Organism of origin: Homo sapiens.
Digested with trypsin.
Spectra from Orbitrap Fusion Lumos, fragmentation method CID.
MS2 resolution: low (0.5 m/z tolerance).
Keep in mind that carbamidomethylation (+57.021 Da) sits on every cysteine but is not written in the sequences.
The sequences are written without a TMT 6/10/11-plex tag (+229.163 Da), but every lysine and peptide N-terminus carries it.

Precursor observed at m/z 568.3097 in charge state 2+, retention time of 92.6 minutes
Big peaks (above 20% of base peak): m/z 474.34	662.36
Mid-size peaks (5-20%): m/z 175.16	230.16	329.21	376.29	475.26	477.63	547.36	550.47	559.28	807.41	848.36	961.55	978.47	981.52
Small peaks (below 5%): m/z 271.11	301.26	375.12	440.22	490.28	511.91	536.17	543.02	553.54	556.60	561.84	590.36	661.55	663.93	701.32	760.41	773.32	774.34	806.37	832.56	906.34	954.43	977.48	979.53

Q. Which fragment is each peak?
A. 662.36 (b4), 474.34 (y3), 807.41 (y6), 848.36 (b5), 961.55 (b6), 547.36 (b3), 559.28 (p-H2O^2+), 475.26 (y3 isotope), 329.21 (b1), 175.16 (y1), 301.26 (a1), 271.11 (y2-NH3)

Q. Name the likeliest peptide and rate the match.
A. VSMDWLR, probability 98%

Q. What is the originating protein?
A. Nonsense-mediated mRNA decay factor SMG7 (SMG7, Q92540), residues 366 to 372.

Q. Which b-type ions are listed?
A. b1, b3, b4, b5 and b6.